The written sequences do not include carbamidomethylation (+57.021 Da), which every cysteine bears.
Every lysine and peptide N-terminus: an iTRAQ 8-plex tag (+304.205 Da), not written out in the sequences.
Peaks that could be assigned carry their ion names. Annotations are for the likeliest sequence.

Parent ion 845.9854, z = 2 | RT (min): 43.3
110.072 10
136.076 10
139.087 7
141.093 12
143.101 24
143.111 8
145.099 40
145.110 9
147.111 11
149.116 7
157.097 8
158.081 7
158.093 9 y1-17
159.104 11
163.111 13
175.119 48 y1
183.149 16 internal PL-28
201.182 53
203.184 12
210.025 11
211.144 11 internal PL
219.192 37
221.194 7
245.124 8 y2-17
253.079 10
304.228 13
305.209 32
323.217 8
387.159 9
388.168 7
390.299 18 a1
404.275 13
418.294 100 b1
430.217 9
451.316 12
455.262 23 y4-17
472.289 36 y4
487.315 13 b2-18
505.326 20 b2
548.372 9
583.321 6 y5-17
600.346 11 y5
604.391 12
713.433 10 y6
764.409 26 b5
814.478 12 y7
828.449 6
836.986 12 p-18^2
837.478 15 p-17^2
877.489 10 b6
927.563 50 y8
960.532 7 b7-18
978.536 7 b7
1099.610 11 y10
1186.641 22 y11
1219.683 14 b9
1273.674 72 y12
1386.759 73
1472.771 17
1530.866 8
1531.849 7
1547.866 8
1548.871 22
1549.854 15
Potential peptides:
* LSSGDLTLQPLSR [99%]
PTMs: only the fixed ones; Formula: C66[13C]7H127N20[15N]O24; Precursor error: -0.3 ppm; Matched intensity: 50%; Backbone bonds with an ion: 9 of 12; Organism: Penaeus vannamei

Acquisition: The specimen is from Penaeus vannamei. Sample details: material: hepatopancreas; treatment: white spot syndrome virus infection; time: 12 h post infection. The digesting enzyme was trypsin. Measurements were performed with Q Exactive HF as the instrument.